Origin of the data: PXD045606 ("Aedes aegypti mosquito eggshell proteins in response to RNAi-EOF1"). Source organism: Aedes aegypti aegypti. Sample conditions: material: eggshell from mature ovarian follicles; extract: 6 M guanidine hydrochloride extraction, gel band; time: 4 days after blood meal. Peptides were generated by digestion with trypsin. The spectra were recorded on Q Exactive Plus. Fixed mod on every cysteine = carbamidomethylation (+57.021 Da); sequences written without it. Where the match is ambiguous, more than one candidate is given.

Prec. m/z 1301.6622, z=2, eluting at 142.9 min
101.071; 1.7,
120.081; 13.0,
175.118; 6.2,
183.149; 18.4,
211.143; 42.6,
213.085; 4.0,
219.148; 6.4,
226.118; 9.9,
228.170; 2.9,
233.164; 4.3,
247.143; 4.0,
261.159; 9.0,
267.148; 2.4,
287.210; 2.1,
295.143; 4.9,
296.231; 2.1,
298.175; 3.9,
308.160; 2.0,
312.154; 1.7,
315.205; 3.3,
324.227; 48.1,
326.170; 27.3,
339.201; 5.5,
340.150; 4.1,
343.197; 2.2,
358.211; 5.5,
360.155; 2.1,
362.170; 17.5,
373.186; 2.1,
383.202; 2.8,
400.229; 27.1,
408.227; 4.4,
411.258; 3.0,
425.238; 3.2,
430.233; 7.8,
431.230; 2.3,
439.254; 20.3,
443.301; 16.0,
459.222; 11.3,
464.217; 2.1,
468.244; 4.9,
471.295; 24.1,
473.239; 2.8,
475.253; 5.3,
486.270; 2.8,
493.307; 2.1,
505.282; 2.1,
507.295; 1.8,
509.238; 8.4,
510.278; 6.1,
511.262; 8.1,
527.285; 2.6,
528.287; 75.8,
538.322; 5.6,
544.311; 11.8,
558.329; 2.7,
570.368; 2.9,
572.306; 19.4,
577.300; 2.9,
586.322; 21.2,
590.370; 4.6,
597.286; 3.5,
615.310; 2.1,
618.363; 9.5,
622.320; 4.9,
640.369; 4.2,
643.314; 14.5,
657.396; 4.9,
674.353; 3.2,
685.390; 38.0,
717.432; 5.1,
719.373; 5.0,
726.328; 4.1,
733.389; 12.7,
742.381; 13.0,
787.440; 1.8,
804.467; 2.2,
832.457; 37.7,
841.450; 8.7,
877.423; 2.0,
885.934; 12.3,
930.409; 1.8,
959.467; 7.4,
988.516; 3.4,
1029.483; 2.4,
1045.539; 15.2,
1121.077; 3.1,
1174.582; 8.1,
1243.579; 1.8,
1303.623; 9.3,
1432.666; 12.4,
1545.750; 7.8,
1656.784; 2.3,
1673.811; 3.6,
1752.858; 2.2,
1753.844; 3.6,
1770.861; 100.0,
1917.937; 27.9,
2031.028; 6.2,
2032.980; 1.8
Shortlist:
1. FVDPLLFPQLEEEGFVVDQPQR, 0.99
Mods: none
Calculated monoisotopic mass: 2601.3115 Da
Precursor mass error: -0.6 ppm
Share of listed intensity explained: 81%
Backbone bonds with an ion: 19 of 21
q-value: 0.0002
Precursor neutral mass: 2601.310 Da
Assignments:
immonium Q	101.071
immonium F	120.081
y1	175.118
internal-PL-CO	183.149
internal-PL	211.143
internal-DP	213.085
a2	219.148
internal-PQ	226.118
internal-LF-CO	233.164
b2	247.143
internal-LF	261.159
internal-VDP	312.154
internal-PLL	324.227
internal-DPL	326.170
internal-PQL	339.201
internal-LFP	358.211
b3	362.170
internal-FPQ	373.186
y3-NH3	383.202
y3	400.229
internal-VDPL	425.238
a4	431.230
internal-DPLL	439.254
b4	459.222
internal-PQLE	468.244
internal-PLLF	471.295
internal-LFPQ	486.270
y4-H2O	510.278
y4-NH3	511.262
y4	528.287
a5	544.311
b5	572.306
internal-PQLEE	597.286
y5	643.314
a6	657.396
b6	685.390
internal-PQLEEE	726.328
y6	742.381
a7	804.467
b7	832.457
y7	841.450
y15-NH3++	877.423
y15++	885.934
y16++	959.467
y8	988.516
y9	1045.539
y19++	1121.077
y10	1174.582
y11	1303.623
y12	1432.666
y13	1545.750
y14-NH3	1656.784
y14	1673.811
y15-H2O	1752.858
y15-NH3	1753.844
y15	1770.861
y16	1917.937
y17	2031.028